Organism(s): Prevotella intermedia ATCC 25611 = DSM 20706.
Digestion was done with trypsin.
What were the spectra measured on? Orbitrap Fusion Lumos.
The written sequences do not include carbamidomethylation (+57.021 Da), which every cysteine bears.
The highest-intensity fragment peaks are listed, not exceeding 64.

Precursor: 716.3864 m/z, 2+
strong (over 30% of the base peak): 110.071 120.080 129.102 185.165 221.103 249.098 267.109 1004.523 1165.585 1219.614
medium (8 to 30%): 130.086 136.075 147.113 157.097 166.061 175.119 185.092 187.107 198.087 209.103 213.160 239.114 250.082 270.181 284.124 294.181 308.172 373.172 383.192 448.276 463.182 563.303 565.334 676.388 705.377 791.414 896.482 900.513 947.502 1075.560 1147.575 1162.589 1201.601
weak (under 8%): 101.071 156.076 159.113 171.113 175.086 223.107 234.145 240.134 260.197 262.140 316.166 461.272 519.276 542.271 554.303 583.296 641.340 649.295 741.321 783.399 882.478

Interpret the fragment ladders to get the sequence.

Since the precursor at m/z 716.3864 has charge 2+, its neutral mass is 1430.758 Da.

y series, C-terminal end first, starting from the mass of water plus a proton (19.018):
y1 147.113: +128.095 = K
y2 260.197: +113.084 = L/I
y4 448.276: +188.079 = possibly G + M, or S + T (order not shown)
y5 563.303: +115.027 = D
y6 676.388: +113.085 = L/I
y7 791.414: +115.026 = D
y? 947.502: +156.088 = possibly R, or G + V (order not shown)
y? 1004.523: +57.021 = G
y? 1075.560: +71.037 = A
y? 1162.589: +87.029 = S
y? 1219.614: +57.025 = G
MH+ exceeds the last y ion by 212.15, corresponding to possibly L/I + V (order not shown)

With a proton (1.007) as the starting point, the b ladder from the N-terminus reads:
b2 213.160: +212.153 = possibly L/I + V (order not shown)
b3 270.181: +57.021 = G

The steps fix [212.153]GSAG[156.088]DLD[188.079]LK, where a mass stands for residues that they leave open. L stands for leucine or isoleucine, which have the same mass.

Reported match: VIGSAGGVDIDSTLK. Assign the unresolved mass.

- VI: calculated 212.152, observed 212.153
- GV: calculated 156.090, observed 156.088
- ST: calculated 188.080, observed 188.079
Its calculated mass is 1430.762 Da, and the precursor gives 1430.758.

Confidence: confident
Ions assigned:
y1-18	129.10
a2	185.17
y13	1219.61
y10	1004.52
b2	213.16
y1	147.11
y11	1075.56
y7	791.41
y9	947.50
y6	676.39
y4	448.28
y1-17	130.09
y5	563.30
y12	1162.59
b3	270.18
y13-18	1201.60
y2	260.20